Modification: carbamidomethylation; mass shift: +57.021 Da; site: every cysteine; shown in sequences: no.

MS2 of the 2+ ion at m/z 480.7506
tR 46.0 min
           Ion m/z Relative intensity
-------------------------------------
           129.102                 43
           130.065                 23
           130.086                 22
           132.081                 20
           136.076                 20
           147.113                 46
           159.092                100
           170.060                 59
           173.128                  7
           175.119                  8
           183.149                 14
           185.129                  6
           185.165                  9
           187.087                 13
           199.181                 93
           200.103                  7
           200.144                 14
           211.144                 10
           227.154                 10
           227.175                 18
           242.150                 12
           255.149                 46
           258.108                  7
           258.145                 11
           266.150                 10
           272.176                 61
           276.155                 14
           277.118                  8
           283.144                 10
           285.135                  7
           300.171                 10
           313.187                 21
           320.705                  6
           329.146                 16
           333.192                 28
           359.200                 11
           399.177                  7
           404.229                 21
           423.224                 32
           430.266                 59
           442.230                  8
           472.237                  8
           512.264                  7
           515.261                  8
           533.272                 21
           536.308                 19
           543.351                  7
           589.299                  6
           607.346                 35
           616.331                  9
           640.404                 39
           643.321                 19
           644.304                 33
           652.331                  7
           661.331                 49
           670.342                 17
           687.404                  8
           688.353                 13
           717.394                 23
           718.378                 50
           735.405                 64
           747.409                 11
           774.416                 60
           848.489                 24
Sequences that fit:
1. WLQEAWK | very high, 99%
PTMs: none
Molecular formula: C47H65N11O11
Theoretical neutral mass: 959.4865 Da
Precursor error: +0.2 ppm
Backbone bonds with an ion: 6 of 6
Stretches of unproven order: none
Assigned peaks:
  159.09 immonium W
  272.18 a2
  774.42 y6
  661.33 y5
  147.11 y1
  129.10 y1-H2O
  644.30 y5-NH3
  333.19 y2
  130.09 y1-NH3
  533.27 y4
  404.23 y3
  643.32 y5-H2O
  329.15 internal QEA
  300.17 b2
  515.26 y4-H2O
  472.24 p-NH3²⁺
  442.23 internal LQEA
Another precursor seems to contribute: IIQALFEK, 2+, precursor 481.29. Ions: b2 227.18, y2 276.16, y3 423.22, y4 536.31, y5 607.35, y6 735.41, y7 848.49

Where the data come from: Species in the dataset: Sulfurospirillum multivorans and Sulfurospirillum cavolei NBRC 109482. Experimental condition: material: cells; extract: crude extract, short SDS gel cleanup. The peptides result from digestion with trypsin. Setup: Orbitrap Fusion, HCD.